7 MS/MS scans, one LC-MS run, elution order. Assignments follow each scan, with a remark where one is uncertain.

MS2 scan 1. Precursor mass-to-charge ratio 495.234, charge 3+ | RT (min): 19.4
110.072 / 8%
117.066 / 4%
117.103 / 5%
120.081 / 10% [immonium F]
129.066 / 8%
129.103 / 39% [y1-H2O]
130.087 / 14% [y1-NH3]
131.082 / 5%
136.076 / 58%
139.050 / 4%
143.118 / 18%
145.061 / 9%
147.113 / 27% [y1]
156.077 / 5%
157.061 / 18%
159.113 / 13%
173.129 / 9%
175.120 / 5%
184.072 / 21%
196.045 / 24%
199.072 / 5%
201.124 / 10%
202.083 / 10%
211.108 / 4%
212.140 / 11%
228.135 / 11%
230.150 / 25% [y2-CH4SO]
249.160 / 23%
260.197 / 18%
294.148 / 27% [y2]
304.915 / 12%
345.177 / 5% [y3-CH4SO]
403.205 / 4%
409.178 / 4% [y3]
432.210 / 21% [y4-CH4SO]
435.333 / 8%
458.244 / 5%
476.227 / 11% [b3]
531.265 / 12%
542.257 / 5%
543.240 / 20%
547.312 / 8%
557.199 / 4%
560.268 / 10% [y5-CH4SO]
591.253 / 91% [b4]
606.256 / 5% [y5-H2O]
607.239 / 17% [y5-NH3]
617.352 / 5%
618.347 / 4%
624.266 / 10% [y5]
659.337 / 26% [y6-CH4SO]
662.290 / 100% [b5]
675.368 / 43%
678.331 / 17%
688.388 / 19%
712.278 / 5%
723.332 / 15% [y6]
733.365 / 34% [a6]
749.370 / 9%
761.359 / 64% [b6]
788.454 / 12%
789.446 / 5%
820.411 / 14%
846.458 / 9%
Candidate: [+57.0215]-RFDDAVVQSDM[+15.9949]K
Confidence in the match: 0.70

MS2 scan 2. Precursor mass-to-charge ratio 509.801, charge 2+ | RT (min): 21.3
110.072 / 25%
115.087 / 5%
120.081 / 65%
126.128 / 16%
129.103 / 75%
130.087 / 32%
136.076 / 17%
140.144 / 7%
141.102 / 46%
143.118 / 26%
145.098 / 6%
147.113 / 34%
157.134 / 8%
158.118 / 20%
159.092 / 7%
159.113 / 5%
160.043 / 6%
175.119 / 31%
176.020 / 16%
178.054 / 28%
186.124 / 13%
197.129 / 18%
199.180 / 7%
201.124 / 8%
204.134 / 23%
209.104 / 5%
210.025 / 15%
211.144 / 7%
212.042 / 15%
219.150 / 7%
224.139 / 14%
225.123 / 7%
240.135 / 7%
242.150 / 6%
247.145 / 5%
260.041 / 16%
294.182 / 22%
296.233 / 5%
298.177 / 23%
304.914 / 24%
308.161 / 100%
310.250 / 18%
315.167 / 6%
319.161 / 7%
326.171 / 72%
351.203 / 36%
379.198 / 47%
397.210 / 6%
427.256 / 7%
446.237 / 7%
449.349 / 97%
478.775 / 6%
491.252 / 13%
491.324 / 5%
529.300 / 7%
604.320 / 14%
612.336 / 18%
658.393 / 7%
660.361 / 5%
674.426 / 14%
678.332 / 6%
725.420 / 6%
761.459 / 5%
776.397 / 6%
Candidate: no peptide assigned

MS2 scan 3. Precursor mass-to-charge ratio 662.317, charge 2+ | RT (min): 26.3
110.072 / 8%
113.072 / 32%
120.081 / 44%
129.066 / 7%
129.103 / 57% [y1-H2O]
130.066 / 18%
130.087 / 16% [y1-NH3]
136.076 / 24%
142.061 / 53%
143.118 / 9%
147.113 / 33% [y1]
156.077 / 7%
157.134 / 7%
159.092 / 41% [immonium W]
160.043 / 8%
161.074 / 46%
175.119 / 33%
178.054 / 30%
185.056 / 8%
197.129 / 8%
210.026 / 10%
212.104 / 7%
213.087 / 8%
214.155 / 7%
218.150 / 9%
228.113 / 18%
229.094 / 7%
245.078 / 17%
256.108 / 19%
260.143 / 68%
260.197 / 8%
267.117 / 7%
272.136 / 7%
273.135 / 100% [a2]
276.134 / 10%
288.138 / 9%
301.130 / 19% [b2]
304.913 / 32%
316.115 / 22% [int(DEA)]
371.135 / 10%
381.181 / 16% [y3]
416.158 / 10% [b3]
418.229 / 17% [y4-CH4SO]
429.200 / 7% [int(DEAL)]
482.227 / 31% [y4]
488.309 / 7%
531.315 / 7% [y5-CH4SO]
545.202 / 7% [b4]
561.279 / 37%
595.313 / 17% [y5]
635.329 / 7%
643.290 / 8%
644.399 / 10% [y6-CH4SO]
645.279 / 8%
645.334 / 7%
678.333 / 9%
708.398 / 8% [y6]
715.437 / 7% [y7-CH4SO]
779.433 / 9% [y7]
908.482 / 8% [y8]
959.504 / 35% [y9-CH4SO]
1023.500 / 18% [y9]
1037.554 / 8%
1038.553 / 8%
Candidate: [+57.0215]-GWDEALLTM[+15.9949]SK
Confidence in the match: 0.70

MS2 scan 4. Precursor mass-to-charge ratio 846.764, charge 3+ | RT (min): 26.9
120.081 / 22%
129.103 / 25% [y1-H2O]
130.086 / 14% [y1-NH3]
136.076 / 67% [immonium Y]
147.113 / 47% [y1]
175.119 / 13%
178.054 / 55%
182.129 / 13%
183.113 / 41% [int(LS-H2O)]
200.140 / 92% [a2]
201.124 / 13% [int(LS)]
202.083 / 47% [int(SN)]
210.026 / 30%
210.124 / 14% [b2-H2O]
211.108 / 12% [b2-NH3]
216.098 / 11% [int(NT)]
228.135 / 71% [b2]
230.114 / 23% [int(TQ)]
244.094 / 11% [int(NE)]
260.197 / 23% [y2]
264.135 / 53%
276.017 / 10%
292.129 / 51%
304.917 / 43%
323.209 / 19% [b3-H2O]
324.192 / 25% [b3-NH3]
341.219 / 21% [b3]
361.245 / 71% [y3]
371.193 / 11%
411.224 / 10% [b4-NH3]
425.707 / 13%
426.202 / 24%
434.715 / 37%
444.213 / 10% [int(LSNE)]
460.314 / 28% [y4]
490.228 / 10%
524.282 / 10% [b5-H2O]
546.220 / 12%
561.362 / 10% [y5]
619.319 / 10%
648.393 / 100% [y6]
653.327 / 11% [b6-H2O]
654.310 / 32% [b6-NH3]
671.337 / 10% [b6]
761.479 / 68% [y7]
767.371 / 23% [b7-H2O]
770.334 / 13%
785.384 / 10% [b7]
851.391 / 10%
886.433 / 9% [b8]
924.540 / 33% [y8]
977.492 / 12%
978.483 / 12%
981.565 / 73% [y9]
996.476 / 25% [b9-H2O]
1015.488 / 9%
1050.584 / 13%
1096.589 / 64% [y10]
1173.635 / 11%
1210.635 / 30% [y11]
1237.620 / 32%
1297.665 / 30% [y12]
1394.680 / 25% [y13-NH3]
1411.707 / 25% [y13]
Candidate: QVLSNENTQLNSNN[+0.9840]GYLSTVTIK
Confidence in the match: 0.98
Bonds covered: 18 of 22; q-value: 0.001; Species: Bos taurus

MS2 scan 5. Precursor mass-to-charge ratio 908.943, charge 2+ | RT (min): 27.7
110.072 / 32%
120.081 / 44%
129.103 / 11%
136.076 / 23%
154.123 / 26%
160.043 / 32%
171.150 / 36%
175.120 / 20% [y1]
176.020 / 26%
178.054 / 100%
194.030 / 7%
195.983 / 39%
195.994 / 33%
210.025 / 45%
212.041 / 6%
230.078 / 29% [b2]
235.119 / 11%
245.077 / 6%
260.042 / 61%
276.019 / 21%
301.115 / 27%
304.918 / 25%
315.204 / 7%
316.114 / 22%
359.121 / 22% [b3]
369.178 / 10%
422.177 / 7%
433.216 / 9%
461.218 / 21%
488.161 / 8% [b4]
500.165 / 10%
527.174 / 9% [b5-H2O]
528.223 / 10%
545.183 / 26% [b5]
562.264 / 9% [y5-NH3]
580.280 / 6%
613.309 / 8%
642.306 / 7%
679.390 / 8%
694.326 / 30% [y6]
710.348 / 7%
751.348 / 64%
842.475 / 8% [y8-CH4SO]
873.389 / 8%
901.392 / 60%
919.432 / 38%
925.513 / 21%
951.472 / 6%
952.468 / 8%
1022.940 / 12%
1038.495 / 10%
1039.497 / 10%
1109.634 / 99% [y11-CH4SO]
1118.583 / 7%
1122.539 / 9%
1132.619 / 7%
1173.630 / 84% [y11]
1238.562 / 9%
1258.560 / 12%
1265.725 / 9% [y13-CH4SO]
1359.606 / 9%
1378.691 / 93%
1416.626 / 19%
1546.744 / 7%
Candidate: [+57.0215]-GDEEGVPAVVIDM[+15.9949]SGLR
Confidence in the match: 0.40

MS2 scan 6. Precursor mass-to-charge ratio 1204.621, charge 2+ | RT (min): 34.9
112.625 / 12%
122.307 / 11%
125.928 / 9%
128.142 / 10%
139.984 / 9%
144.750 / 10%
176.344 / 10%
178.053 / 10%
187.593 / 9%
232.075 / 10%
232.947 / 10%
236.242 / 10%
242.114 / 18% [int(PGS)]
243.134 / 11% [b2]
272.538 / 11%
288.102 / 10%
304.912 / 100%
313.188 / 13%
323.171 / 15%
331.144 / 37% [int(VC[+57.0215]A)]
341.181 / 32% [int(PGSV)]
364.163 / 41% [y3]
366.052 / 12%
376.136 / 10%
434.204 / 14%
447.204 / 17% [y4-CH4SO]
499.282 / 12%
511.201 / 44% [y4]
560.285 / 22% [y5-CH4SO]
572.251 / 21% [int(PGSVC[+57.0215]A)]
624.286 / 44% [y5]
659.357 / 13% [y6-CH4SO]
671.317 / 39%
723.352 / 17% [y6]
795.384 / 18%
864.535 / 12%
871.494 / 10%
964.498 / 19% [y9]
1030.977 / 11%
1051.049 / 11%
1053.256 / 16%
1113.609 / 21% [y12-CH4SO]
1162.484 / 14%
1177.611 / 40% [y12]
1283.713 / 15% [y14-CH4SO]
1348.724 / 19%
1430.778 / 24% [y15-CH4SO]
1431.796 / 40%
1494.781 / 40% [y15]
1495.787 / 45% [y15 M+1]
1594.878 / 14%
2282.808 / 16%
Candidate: LEPGSVC[+57.0215]AVFGLGGVGLAVIM[+15.9949]GC[+57.0215]K isolated at M+1
Confidence in the match: 0.90
Bonds covered: 8 of 23; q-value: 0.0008; Species: Homo sapiens

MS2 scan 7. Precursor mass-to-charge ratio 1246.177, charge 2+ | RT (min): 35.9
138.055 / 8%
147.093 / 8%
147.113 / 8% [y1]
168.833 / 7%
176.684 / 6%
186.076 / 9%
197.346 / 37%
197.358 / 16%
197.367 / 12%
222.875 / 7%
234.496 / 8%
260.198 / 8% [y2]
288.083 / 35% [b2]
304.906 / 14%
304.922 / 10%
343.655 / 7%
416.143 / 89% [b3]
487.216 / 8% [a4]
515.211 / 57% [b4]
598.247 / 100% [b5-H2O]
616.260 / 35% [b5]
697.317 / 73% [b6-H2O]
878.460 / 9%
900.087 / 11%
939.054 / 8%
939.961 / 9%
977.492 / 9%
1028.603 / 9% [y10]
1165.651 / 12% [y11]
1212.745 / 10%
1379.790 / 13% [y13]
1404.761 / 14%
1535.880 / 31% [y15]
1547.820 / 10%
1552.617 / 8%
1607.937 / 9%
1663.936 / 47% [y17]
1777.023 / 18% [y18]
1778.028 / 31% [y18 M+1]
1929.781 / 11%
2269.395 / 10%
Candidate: [+57.0215]-DDQVTVIGAGVTLHEALAAAELLK
Confidence in the match: 0.75

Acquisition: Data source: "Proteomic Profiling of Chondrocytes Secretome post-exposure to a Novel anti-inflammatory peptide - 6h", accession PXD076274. The origin of the sample is Homo sapiens. The study tests an anti-inflammatory peptide (PTD-p65) targeting NF-κB p65 signalling as a therapy for osteoarthritis. TNFα-stimulated SW1353 chondrosarcoma chondrocytes were pretreated with the peptide, and their secreted proteins after 6 h of treatment were profiled by label-free LC-MS/MS. The sample: strain: SW1353. Protein digestion was performed with trypsin. Instrument | Q Exactive HF.